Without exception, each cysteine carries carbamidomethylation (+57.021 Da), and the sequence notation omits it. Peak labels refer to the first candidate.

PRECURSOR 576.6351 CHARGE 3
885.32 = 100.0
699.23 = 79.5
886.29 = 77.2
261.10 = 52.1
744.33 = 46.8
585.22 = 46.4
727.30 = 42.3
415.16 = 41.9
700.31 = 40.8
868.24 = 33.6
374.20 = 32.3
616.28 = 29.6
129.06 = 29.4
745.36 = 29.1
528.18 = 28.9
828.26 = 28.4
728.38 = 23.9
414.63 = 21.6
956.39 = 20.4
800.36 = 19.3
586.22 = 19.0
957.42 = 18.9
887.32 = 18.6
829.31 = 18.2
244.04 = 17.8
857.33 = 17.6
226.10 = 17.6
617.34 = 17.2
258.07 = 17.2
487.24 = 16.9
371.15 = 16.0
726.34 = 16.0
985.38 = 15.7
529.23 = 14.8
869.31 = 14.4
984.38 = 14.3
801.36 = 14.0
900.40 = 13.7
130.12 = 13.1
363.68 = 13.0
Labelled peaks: y2 261.10 | y3 374.20 | y4 487.24 | y5 616.28 | y6 744.33 | y8 900.40 | b3 415.16 | b4 528.18 | b5 585.22 | b6 699.23 | b7 828.26 | b7++ 414.63 | b8 885.32 | b9 984.38 | y6-H2O 726.34 | y6-NH3 727.30 | a2 258.07 | a1 or y1-H2O 129.06 | y2-NH3 or y4++ 244.04 | b5 iso1 586.22 | b6 iso1 700.31 | y6-NH3 iso1 728.38 | y6 iso1 745.36 | b7 iso1 829.31
Candidates, best first:
* REELGNEGVQEIINK (0.99)
Explained intensity: 70% | Cleavages seen: 11 of 14 | Protein match: DUF937 domain-containing protein (Tery_2733, Q111A7) | Protein positions: 58-72 | Taxon: Trichodesmium erythraeum | Measured neutral mass: 1726.883 Da | Residues whose order the peaks leave open: R1-E3, N14-K15

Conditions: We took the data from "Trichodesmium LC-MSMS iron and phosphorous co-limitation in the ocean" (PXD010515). Sample origin: Trichodesmium erythraeum IMS101. Conditions of this sample: strain: IMS101. Enzyme: trypsin. Run on Orbitrap Fusion. The fragment scans are low resolution (about ±0.5 m/z).